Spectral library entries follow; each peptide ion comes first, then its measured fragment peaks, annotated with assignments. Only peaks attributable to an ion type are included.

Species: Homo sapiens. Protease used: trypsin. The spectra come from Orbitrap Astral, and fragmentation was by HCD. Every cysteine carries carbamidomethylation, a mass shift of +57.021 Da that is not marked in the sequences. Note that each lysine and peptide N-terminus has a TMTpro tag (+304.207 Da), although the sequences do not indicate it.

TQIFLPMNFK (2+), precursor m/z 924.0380
(389.215 34) [QIF internal]
(406.261 13) [b1]
(451.317 15) [y1]
(534.320 27) [b2]
(598.392 23) [y2]
(647.401 100) [b3]
(794.470 35) [b4]
(907.555 11) [b5]
(915.521 20) [precursor-NH3++]
(940.517 34) [y5]
(1424.774 12) [y9-NH3]
Match confidence: firm, 99%

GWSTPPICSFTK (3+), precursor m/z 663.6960
(451.319 100) [y1]
(548.311 15) [b2]
(552.370 69) [y2]
(635.349 56) [b3]
(736.397 82) [b4]
(946.492 15) [y5]
(1156.645 20) [y7]
Match confidence: firm, 99%